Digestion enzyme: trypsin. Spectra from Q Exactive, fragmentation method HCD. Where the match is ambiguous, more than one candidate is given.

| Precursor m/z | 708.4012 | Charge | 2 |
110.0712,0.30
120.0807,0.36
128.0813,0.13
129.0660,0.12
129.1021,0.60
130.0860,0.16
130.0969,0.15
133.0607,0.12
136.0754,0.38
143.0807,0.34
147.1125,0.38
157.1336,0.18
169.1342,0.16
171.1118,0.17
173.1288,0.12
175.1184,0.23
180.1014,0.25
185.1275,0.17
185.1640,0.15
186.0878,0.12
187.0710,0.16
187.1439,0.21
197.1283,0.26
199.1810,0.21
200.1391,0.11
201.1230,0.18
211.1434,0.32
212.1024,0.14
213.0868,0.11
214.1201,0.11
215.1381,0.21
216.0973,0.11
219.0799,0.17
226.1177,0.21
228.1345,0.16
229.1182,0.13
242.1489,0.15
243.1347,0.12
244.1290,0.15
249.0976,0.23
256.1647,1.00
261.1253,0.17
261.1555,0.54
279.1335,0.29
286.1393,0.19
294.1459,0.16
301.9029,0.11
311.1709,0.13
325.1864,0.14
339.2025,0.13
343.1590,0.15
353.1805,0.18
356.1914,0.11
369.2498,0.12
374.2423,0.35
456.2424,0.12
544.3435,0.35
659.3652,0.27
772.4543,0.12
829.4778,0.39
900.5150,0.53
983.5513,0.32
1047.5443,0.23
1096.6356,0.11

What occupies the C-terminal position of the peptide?
Lysine (K).

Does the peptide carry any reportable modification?
Yes, this peptide carries oxidation on M5.

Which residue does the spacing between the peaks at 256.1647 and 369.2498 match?
That is a gap of 113.0851, so it matches leucine or isoleucine (L/I) (residue mass 113.0841).

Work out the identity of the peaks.
y1 at 147.11, y2 at 261.16, y3 at 374.24, y5 at 544.34, y6 at 659.37, y7 at 772.45, y8 at 829.48, y9 at 900.52, y10 at 1047.54, b2 at 143.08, b3 at 256.16, b4 at 369.25, y1-H2O at 129.10, y1-NH3 at 130.09, y2-NH3 at 244.13, y10-CH4SO at 983.55, y11-CH4SO at 1096.64, AGL internal at 242.15, GLD internal at 286.14, GLDG internal at 343.16

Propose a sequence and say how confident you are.
AALLM(+15.99)AGLDGIINK
Confidence: 0.99
Competing matches: n/a

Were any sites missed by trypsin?
The peptide contains none.